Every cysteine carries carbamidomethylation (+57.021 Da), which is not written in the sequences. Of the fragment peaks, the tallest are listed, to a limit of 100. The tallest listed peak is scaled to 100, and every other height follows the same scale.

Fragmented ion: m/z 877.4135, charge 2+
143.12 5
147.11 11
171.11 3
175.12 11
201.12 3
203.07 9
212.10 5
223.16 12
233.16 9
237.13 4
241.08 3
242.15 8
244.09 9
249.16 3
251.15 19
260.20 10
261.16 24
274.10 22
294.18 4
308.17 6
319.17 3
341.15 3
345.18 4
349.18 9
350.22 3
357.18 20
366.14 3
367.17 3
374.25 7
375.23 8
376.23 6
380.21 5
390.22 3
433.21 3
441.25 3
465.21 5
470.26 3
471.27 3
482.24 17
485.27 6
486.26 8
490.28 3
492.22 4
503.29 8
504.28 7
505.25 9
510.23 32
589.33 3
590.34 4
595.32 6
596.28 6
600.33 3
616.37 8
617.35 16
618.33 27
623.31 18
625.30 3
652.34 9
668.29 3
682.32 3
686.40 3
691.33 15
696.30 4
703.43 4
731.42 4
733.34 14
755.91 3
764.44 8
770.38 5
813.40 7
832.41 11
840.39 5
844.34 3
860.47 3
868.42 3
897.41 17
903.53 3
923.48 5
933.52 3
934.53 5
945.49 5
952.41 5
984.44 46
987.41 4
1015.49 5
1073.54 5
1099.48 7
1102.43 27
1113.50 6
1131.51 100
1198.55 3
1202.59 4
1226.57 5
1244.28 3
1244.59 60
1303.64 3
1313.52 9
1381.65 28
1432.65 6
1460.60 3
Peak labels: AV-CO internal at 143.12, AV internal at 171.11, y1 at 175.12, b2 at 203.07, HL-CO internal at 223.16, LF-CO internal at 233.16, VH internal at 237.13, HL internal at 251.15, LF internal at 261.16, b3 at 274.10, AVH internal at 308.17, y3 at 349.18, VHL internal at 350.22, a5 at 482.24, b5-H2O at 492.22, b5 at 510.23, a6 at 595.32, b6 at 623.31, y12-H2O 2+ at 682.32, y12 2+ at 691.33, b7 at 770.38, y7 at 840.39, y8 at 897.41, y9 at 984.44, y10-H2O at 1113.50, y10 at 1131.51, y11-H2O at 1226.57, y11 at 1244.59, y12 at 1381.65
Possible identities:
#1 SDAVHLFSGSQFESSR, probability 0.99
Modified residues: none
Formula: C75H112N22O27
Theoretical neutral mass: 1752.8067 Da
Precursor mass error: +3.3 ppm
Matched intensity: 54%
Cleavages seen: 10 of 15
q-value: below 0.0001
Organism: Zalophus californianus
Neutral mass: 1752.812 Da

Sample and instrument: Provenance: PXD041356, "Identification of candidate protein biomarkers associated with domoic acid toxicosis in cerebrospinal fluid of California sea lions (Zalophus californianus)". The material is from Zalophus californianus. Experimental condition: material: cerebrospinal fluid; setting: stranded animals in rehabilitation, collected post-mortem. The digesting enzyme was trypsin. Note that the instrument was Orbitrap Fusion Lumos.